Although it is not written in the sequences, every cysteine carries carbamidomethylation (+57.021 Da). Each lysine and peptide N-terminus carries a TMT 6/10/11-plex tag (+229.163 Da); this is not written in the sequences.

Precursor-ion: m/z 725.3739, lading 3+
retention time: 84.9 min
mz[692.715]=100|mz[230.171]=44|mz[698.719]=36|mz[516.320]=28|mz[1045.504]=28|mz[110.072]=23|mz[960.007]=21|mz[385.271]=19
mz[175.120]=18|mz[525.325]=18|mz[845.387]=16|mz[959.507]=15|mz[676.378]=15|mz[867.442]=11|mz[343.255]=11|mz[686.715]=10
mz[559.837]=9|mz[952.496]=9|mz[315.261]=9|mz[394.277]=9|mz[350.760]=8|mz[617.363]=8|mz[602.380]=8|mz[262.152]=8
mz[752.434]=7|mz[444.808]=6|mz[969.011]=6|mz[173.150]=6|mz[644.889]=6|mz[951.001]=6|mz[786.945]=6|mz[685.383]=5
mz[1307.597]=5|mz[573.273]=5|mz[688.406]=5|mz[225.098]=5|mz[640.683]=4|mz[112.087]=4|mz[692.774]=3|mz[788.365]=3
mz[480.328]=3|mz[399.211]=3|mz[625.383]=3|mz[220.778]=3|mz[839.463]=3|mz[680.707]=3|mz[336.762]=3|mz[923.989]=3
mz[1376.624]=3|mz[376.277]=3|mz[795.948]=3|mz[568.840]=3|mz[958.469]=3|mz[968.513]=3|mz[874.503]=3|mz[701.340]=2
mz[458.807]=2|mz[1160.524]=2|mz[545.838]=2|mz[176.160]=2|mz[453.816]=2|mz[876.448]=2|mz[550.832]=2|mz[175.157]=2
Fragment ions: 110.072 is H immonium | 112.087 is R-NH3 immonium | 175.120 is y1 | 225.098 is SH internal | 230.171 is cleaved tag | 262.152 is y2 | 315.261 is a1 | 343.255 is b1 | 350.760 is b2²⁺ | 385.271 is b3-H3PO4²⁺ | 399.211 is y3 | 458.807 is b4-H3PO4²⁺ | 516.320 is b5-H3PO4²⁺ | 559.837 is b6-H3PO4²⁺ | 573.273 is y5 | 644.889 is b8-H3PO4²⁺ | 688.406 is b9-H3PO4²⁺ | 692.715 is precursor-H3PO4³⁺ | 701.340 is y6 | 752.434 is b10-H3PO4²⁺ | 788.365 is y7 | 795.948 is b11-H3PO4²⁺ | 839.463 is b12-H3PO4²⁺ | 845.387 is y8 | 867.442 is y14-H3PO4²⁺ | 958.469 is y9 | 1045.504 is y10 | 1160.524 is y11 | 1307.597 is y12 | 1376.624 is y13-H3PO4
Best hit: IKS[+79.9663]FDSLGSQSSHSR
Assignment confidence: confident, 99%
PTMs: phosphorylation on S3
Error: +3.0 ppm
Intensity explained: 63%
Bond coverage: 13 of 14
From protein: Rho guanine nucleotide exchange factor 7 (Arhgef7, Q9ES28)
Neutral mass: 2173.100 Da

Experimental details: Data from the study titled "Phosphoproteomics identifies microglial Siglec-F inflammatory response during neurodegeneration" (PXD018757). The biological source of the sample is Mus musculus. Sample details: method: TMT labelled, phosphopeptide enrichment, LC-MS/MS. The proteins underwent trypsin digestion. Fragmented by HCD.